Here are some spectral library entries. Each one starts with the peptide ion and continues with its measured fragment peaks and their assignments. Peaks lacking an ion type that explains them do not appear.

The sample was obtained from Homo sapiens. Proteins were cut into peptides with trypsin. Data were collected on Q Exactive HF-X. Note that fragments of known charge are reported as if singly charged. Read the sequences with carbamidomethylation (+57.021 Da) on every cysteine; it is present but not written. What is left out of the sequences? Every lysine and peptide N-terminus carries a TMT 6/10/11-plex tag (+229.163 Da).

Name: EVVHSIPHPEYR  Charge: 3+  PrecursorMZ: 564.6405
110.071(100) [immonium H]
136.076(49) [immonium Y]
158.092(5) [y1-NH3]
175.119(26) [y1]
207.124(9) [int(PH-CO)]
227.103(4) [int(PE)]
230.170(31) [tag ion]
235.119(17) [int(PH)]
338.182(16) [y2]
359.212(5) [b1]
458.281(32) [b2]
547.251(6) [y4-NH3]
557.350(42) [b3]
666.414(7) [a4]
694.408(33) [b4]
701.336(9) [y5]
753.447(8) [a5]
763.430(31) [b5-H2O]
781.440(26) [b5]
798.390(40) [y6]
Match confidence: 0.99

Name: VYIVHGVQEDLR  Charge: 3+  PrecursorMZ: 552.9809
101.071(7) [immonium Q]
102.055(6) [immonium E]
110.071(100) [immonium H]
136.076(7) [immonium Y]
158.093(6) [y1-NH3]
175.119(26) [y1]
195.088(8) [int(HG)]
230.170(43) [tag ion]
271.176(7) [y2-NH3]
288.203(69) [y2]
329.238(19) [b1]
492.302(49) [b2]
577.391(10) [a3]
605.387(56) [b3]
660.330(6) [y5]
704.455(42) [b4]
759.400(7) [y6]
816.421(36) [y7]
841.514(14) [b5]
898.535(20) [b6]
953.481(15) [y8]
Match confidence: 0.99

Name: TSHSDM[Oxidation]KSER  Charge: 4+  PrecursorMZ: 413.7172
110.072(100) [immonium H]
112.087(4) [immonium R-NH3]
158.093(4) [y1-NH3]
175.120(32) [y1]
225.099(3) [int(SH)]
230.171(20) [tag ion]
269.154(4) [b3-H2O(2+)]
303.224(4) [a1]
304.163(4) [y2]
312.671(3) [b4-H2O(2+)]
331.219(18) [b1]
390.256(12) [a2]
391.195(6) [y3]
400.241(14) [b2-H2O]
418.252(56) [b2]
505.763(5) [y6(2+)]
527.316(92) [a3]
555.312(32) [b3]
642.344(11) [b4]
748.455(16) [y4]
757.370(13) [b5]
831.492(53) [y5-CH4SO]
895.493(6) [y5]
946.520(31) [y6-CH4SO]
1033.552(100) [y7-CH4SO]
1097.550(10) [y7]
1170.612(4) [y8-CH4SO]
1257.643(4) [y9-CH4SO]
1651.854(5) [precursor]
Match confidence: 0.99

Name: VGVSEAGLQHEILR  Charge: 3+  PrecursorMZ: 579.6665
101.071(6) [immonium Q]
102.055(11) [immonium E]
110.071(100) [immonium H]
112.087(5) [immonium R-NH3]
158.092(8) [y1-NH3]
175.119(36) [y1]
230.170(78) [tag ion]
288.203(6) [y2]
329.238(7) [b1]
334.198(6) [y5(2+)]
386.260(13) [b2]
401.287(9) [y3]
485.329(13) [b3]
530.327(25) [y4]
572.362(12) [b4]
667.388(21) [y5]
701.403(21) [b5]
772.441(9) [b6]
778.420(10) [y6-NH3]
795.447(10) [y6]
829.462(24) [b7]
965.555(6) [y8]
Match confidence: 0.99

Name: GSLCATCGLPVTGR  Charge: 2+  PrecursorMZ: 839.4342
112.087(9) [immonium R-NH3]
133.043(11) [immonium C(cam)]
158.092(16) [y1-NH3]
175.119(47) [y1]
230.170(100) [tag ion]
232.140(7) [y2]
287.192(17) [b1]
298.176(7) [int(PVT)]
316.161(12) [y3-NH3]
333.188(9) [y3]
346.229(11) [a2]
374.223(36) [b2]
459.313(10) [a3]
487.308(19) [b3]
512.284(19) [y5-NH3]
529.309(36) [y5]
619.344(12) [a4]
642.395(9) [y6]
647.337(24) [b4]
699.415(6) [y7]
718.379(26) [b5]
819.423(14) [b6]
1036.476(54) [b8]
1121.563(22) [a9]
1149.560(50) [b9]
Match confidence: 0.99